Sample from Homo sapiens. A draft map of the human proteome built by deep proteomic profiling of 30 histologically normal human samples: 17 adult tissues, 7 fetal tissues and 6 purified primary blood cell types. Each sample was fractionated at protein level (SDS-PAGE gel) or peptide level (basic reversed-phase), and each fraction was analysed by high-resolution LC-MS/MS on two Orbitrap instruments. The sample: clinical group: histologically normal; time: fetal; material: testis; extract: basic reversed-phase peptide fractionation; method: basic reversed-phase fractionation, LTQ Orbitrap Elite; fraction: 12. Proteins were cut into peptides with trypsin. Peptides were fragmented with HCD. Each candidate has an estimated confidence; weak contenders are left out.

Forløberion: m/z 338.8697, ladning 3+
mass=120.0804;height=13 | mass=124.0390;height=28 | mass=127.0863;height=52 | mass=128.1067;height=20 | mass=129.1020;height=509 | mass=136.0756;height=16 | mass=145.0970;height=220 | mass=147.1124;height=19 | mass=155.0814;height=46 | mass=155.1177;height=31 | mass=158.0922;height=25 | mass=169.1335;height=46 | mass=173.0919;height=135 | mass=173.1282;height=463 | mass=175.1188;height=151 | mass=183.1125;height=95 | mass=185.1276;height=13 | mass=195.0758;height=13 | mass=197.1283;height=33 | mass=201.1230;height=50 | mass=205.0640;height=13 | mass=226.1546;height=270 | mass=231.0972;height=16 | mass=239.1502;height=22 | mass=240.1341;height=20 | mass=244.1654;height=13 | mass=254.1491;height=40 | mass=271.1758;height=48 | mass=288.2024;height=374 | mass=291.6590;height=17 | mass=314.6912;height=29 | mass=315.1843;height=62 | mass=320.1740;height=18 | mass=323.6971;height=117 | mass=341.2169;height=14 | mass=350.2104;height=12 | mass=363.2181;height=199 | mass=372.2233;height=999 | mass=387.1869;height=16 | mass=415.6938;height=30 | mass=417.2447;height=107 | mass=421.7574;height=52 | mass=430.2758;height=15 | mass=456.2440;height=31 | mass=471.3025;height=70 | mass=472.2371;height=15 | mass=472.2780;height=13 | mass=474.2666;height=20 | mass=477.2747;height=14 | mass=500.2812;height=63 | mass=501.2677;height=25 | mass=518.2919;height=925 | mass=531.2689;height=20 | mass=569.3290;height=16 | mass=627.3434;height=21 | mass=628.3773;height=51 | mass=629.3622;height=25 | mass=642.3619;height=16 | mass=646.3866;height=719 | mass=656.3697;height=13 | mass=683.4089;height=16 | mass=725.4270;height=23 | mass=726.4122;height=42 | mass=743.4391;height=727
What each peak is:
y6^2: 372.2233
y4: 518.2919
y6: 743.4391
y5: 646.3866
int. TV-CO: 173.1282
y2: 288.2024
int. PK: 226.1546
a2: 145.0970
y6-H2O^2: 363.2181
y1: 175.1188
b2: 173.0919
y5^2: 323.6971
y3: 417.2447
int. TV-H2O: 183.1125
y4-H2O: 500.2812
y5-NH3^2: 315.1843
y7^2: 421.7574
y5-H2O: 628.3773
int. TV: 201.1230
y2-NH3: 271.1758
b2-H2O: 155.0814
int. VP-CO: 169.1335
y6-NH3: 726.4122
b3-H2O: 254.1491
int. VP: 197.1283
int. PKTE: 456.2440
y5-H2O^2: 314.6912
y5-NH3: 629.3622
y4-NH3: 501.2677
y1-NH3: 158.0922
y6-H2O: 725.4270
int. TE: 231.0972
int. PKTEI: 569.3290
a3: 244.1654
y8^2: 472.2780
Top candidate: ATVPKTEIR
How sure: 99%
Runners-up: nothing close
Molecular formula: C44H79N13O14
Calculated mass: 1013.5869 Da
Bonds covered: 8 of 8
Taxon: Homo sapiens
Observed mass: 1013.587 Da
Order not shown by the fragments: none